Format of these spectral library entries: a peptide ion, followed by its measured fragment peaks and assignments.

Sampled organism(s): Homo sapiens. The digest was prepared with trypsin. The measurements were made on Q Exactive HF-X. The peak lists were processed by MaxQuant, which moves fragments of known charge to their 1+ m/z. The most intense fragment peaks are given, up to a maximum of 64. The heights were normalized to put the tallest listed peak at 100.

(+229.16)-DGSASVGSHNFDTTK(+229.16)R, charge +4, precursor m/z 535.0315
110.071  54 <imm(H)> / 156.123  4 / 159.113  7 / 173.150  3 / 175.119  21 <y1> / 207.088  3 <int. SH-H2O> /
213.168  3 / 225.098  8 <int. SH> / 230.170  19 <whole tag> / 246.099  5 / 252.109  8 <int. HN> / 264.109  4 <int. GSH-H2O> /
282.120  7 <int. GSH> / 345.197  7 <b1> / 396.163  5 <int. GSHN> / 461.256  10 <a3> / 471.240  11 <b3-H2O> / 489.250  43 <b3> /
514.205  3 <int. HNFD> / 532.293  13 <a4> / 560.288  45 <b4> / 579.356  7 / 619.325  20 <a5> / 629.309  42 <b5-H2O> /
647.320  89 <b5> / 658.258  5 / 688.352  4 / 690.445  6 / 717.445  3 <y4-NH3> / 718.393  5 <a6> /
728.377  4 <b6-H2O> / 734.472  71 <y4> / 745.900  8 <y11 2+> / 746.392  11 <b6> / 803.409  18 <b7> / 849.499  9 <y5> /
862.445  6 <a8> / 872.431  7 <b8-H2O> / 890.442  12 <b8> / 955.493  8 / 996.568  28 <y6> / 999.505  3 /
1005.543  4 / 1065.583  5 / 1076.557  4 / 1093.583  12 <y7-NH3> / 1110.610  81 <y7> / 1121.576  17 /
1141.543  5 <b10> / 1203.639  8 / 1230.647  6 <y8-NH3> / 1236.606  15 / 1247.669  61 <y8> / 1317.683  4 <y9-NH3> /
1326.676  3 / 1334.702  32 <y9> / 1356.687  6 / 1373.707  18 <y10-H2O> / 1391.723  100 <y10> / 1403.636  3 <b12> /
1448.780  19 / 1577.822  9 <y12> / 1603.029  5 / 1604.903  56
Chance of being right: 0.99

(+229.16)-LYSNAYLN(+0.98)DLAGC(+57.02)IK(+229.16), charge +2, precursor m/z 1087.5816
133.043  2 <imm(C(cam))> / 136.076  4 <imm(Y)> / 138.055  2 / 157.133  2 / 173.150  2 / 175.156  11 /
188.160  7 / 213.083  20 / 229.167  3 / 230.170  100 <whole tag> / 248.181  2 / 273.119  2 <int. SNA> /
313.244  3 / 315.259  27 <a1> / 329.239  2 / 343.254  51 <b1> / 344.145  2 <int. LN(+0.98)D> / 376.276  43 <y1> /
405.879  2 / 436.183  2 <int. YSNA> / 478.322  9 <a2> / 489.360  15 <y2> / 506.318  31 <b2> / 550.287  3 /
565.354  5 <a3> / 575.339  2 <b3-H2O> / 593.349  17 <b3> / 610.376  2 / 649.392  8 <y3> / 679.399  6 <a4> /
689.380  3 <b4-H2O> / 706.412  28 <y4> / 707.391  33 <b4> / 750.434  13 <a5> / 777.449  16 <y5> / 778.430  38 <b5> /
849.433  4 / 890.534  35 <y6> / 913.497  11 <a6> / 941.493  39 <b6> / 964.461  3 / 988.516  2 /
1005.559  43 <y7> / 1026.580  2 <a7> / 1054.578  23 <b7> / 1072.589  3 / 1074.579  2 / 1103.559  4 <y8-NH3> /
1120.587  40 <y8> / 1169.603  23 <b8> / 1233.671  16 <y9> / 1266.605  3 / 1284.630  18 <b9> / 1396.727  15 <y10> /
1467.767  4 <y11> / 1468.754  5 <b11> / 1581.809  3 <y12> / 1657.815  2 / 1668.843  4 <y13> / 1831.902  4 <y14> /
2000.009  4 / 2018.029  17 / 2156.134  14 / 2174.156  72 <precursor>
Chance of being right: 0.99

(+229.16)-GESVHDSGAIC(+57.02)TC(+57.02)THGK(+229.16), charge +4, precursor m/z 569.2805
110.071  100 <imm(H)> / 133.043  13 <imm(C(cam))> / 157.133  6 / 175.119  41 / 180.102  6 / 213.289  16 /
230.170  54 <whole tag> / 253.093  10 / 262.184  11 / 276.167  6 / 315.259  6 / 331.125  9 <int. DSGA> /
333.214  8 / 343.254  15 / 361.210  19 / 376.276  18 <y1> / 414.291  9 / 416.235  10 <b2> /
433.297  54 <y2> / 470.275  11 / 471.313  8 / 473.328  10 / 475.269  5 <a3> / 482.798  6 /
498.270  46 / 503.266  39 <b3> / 512.205  17 / 530.350  21 / 541.312  12 / 547.839  17 /
560.848  12 / 561.340  66 / 574.340  28 <a4> / 602.334  50 <b4> / 608.371  9 / 665.392  6 /
671.404  9 <y4> / 697.346  6 / 724.432  7 / 739.393  12 <b5> / 782.435  6 / 795.467  14 /
854.419  26 <b6> / 909.534  5 / 932.480  11 <y6> / 941.452  6 <b7> / 964.592  13 / 979.589  5 /
980.464  11 <b8-H2O> / 980.577  24 / 981.579  28 / 982.584  69 / 982.598  27 / 998.473  27 <b8> /
1041.515  6 <a9> / 1069.511  51 <b9> / 1073.576  6 / 1077.662  35 / 1092.511  19 <y7> / 1119.593  6 /
1137.621  76 / 1182.595  8 <b10> / 1228.684  6 / 1420.683  5 <y11>
Chance of being right: 0.99